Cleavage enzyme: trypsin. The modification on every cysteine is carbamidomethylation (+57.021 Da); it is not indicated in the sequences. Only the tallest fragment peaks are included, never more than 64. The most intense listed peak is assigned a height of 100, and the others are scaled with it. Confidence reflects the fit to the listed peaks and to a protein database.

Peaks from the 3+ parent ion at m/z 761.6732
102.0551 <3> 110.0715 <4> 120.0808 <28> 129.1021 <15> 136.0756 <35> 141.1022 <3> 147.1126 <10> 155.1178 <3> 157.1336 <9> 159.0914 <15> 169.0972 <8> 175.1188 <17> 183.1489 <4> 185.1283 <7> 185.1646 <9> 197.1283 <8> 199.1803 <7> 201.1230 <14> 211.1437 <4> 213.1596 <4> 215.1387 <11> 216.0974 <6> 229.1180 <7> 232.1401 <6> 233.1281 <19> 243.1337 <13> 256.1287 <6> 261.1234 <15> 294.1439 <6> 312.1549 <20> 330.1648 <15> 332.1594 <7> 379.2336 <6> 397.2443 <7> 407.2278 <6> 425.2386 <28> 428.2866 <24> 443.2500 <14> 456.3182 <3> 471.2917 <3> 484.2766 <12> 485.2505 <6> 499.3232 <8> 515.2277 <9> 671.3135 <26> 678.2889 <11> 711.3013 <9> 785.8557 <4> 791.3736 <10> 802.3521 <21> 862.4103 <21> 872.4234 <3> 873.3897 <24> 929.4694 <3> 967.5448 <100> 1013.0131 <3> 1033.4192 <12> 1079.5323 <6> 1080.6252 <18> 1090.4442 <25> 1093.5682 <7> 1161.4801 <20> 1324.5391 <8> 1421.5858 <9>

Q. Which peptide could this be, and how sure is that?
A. PASM[+15.9949]QFLAPYAGCAMGEYFR (confident, 99%)

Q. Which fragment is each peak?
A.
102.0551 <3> [imm(E)] 110.0715 <4> [unknown] 120.0808 <28> [imm(F)] 129.1021 <15> [unknown] 136.0756 <35> [imm(Y)] 141.1022 <3> [a2] 147.1126 <10> [unknown] 155.1178 <3> [unknown] 157.1336 <9> [unknown] 159.0914 <15> [unknown] 169.0972 <8> [b2] 175.1188 <17> [y1] 183.1489 <4> [unknown] 185.1283 <7> [unknown] 185.1646 <9> [unknown] 197.1283 <8> [unknown] 199.1803 <7> [unknown] 201.1230 <14> [unknown] 211.1437 <4> [unknown] 213.1596 <4> [unknown] 215.1387 <11> [unknown] 216.0974 <6> [unknown] 229.1180 <7> [unknown] 232.1401 <6> [unknown] 233.1281 <19> [unknown] 243.1337 <13> [unknown] 256.1287 <6> [b3] 261.1234 <15> [unknown] 294.1439 <6> [unknown] 312.1549 <20> [unknown] 330.1648 <15> [unknown] 332.1594 <7> [int APY] 379.2336 <6> [unknown] 397.2443 <7> [unknown] 407.2278 <6> [unknown] 425.2386 <28> [unknown] 428.2866 <24> [unknown] 443.2500 <14> [unknown] 456.3182 <3> [unknown] 471.2917 <3> [unknown] 484.2766 <12> [unknown] 485.2505 <6> [y3] 499.3232 <8> [unknown] 515.2277 <9> [unknown] 671.3135 <26> [y5] 678.2889 <11> [b6] 711.3013 <9> [y12^2+] 785.8557 <4> [unknown] 791.3736 <10> [b7] 802.3521 <21> [y6] 862.4103 <21> [b8] 872.4234 <3> [unknown] 873.3897 <24> [y7] 929.4694 <3> [unknown] 967.5448 <100> [unknown] 1013.0131 <3> [unknown] 1033.4192 <12> [y8] 1079.5323 <6> [unknown] 1080.6252 <18> [unknown] 1090.4442 <25> [y9] 1093.5682 <7> [unknown] 1161.4801 <20> [y10] 1324.5391 <8> [y11] 1421.5858 <9> [y12]

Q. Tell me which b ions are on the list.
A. b2, b3, b6, b7 and b8.

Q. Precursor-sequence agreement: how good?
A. Compared with the calculated m/z (761.6726), the error amounts to +0.8 ppm.

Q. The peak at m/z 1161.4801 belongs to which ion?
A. m/z 1161.4801 represents y10, namely the last 10 residues (AGCAMGEYFR), charge 1+.

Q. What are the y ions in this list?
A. y1, y3, y5, y6, y7, y8, y9, y10, y11 and y12.